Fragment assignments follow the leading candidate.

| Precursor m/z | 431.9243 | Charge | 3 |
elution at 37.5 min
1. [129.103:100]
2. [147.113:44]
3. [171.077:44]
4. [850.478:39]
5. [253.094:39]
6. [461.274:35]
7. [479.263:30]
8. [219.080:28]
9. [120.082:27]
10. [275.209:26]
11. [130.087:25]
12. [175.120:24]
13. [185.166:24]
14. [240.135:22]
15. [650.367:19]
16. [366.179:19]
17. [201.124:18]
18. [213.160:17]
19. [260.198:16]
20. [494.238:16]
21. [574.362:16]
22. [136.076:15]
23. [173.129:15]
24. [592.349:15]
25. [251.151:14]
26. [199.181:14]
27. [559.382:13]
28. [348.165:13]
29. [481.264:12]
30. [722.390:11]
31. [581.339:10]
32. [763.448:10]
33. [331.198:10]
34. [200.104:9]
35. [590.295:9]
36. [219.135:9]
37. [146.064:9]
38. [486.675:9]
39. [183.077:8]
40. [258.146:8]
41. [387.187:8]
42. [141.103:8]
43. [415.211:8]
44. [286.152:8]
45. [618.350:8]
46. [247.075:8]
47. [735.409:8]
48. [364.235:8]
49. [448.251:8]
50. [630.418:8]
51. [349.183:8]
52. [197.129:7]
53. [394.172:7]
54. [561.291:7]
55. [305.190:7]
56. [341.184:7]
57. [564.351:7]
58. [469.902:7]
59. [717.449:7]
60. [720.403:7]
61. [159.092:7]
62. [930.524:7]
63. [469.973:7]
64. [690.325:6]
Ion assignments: 147.113 y1; 275.209 y2; 461.274 y4; 574.362 y5; 930.524 y8; 364.235 b3; 479.263 b4; 240.135 b4++; 592.349 b5; 720.403 b6; 129.103 y1-H2O; 130.087 y1-NH3; 199.181 a2; 564.351 a5; 366.179 int. LHD; 494.238 int. HDLQ
Candidates:
#1 LLHDLQIGEKK (almost certain, 99%)
Modified residues: none
Intensity explained: 38%
Bond coverage: 7 of 10
Source protein: RNA-binding protein 25 (RBM25, P49756)
Organism: Homo sapiens
Order not fixed by the main ion series: L1-H3, G8-E9

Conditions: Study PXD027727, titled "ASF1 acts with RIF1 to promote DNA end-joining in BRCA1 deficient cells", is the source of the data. The sample derives from Homo sapiens. The sample: strain: HEK293T; material: cells; genotype: SFB tag knock-in at endogenous RIF1 N-terminus; treatment: bait: SFB-RIF1; extract: chromatin fraction, tandem affinity purification. The digestion used trypsin. Mass spectrometer Q Exactive HF, fragmentation HCD.